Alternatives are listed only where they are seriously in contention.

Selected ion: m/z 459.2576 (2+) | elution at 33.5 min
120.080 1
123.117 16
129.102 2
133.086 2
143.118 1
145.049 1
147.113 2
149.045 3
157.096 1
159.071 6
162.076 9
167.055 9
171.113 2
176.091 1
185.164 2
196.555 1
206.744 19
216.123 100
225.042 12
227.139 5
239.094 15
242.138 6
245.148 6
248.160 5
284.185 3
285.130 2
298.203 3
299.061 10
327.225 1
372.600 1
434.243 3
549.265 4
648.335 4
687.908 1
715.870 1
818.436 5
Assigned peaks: a2 (129.102); y1 (147.113); b2 (157.096); y2 (248.160); y3 (434.243); y4 (549.265); y5 (648.335); y7 (818.436)
Call: VGIVDWTK
Estimated probability: 0.90
Calculated monoisotopic mass: 916.5018 Da | Share of listed intensity explained: 10% | Bonds covered: 7 of 7 | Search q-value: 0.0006 | Source protein: Putative adenylate kinase (PF1134, Q8U1S1) | Position in protein: 159-166 | Species: Pyrococcus furiosus | Precursor neutral mass: 916.501 Da | Residues the ladder does not order: none

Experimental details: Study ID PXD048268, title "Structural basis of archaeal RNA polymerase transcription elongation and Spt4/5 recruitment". The sample was sourced from Pyrococcus furiosus. Protein digestion was performed with trypsin. MS used: Q Exactive HF.